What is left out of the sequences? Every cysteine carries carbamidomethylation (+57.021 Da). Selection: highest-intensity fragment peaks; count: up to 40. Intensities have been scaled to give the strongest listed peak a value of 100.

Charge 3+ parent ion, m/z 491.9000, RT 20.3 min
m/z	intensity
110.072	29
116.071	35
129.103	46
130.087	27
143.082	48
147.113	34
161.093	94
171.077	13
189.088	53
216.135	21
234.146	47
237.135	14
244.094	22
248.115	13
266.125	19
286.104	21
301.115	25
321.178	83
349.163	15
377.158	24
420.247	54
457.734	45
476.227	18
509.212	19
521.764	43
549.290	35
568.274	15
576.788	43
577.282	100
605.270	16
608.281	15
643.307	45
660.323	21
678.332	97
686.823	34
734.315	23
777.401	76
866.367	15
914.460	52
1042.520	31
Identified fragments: y1 = 147.113; y2 = 234.146; y3 = 321.178; y3^2 = 161.093; y4 = 420.247; y5 = 549.290; y6 = 678.332; y7 = 777.401; y8 = 914.460; y8^2 = 457.734; y10 = 1042.520; y10^2 = 521.764; y12^2 = 643.307; y13^2 = 686.823; b2 = 189.088; y1-H2O = 129.103; y1-NH3 = 130.087; y2-H2O = 216.135; y6-H2O = 660.323; y11-H2O^2 = 576.788; y11-NH3^2 = 577.282; b2-H2O = 171.077; b3-H2O = 286.104; internal-HV = 237.135; internal-DQ = 244.094; internal-GAH = 266.125; internal-DQG = 301.115; immonium H = 110.072
Proposed sequence: TSDQGAHVEEVSSK
Confidence: firm
Alternative assignments: none close
Mods: none
Molecular formula: C59H96N18O26
Theoretical neutral mass: 1472.6743 Da
Cleavages seen: 11 of 13
From protein: Steryl-sulfatase (STS, P08842)
Protein positions: 340-353
Neutral mass: 1472.678 Da

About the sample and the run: Species: Homo sapiens. Ion dissociation was performed by HCD.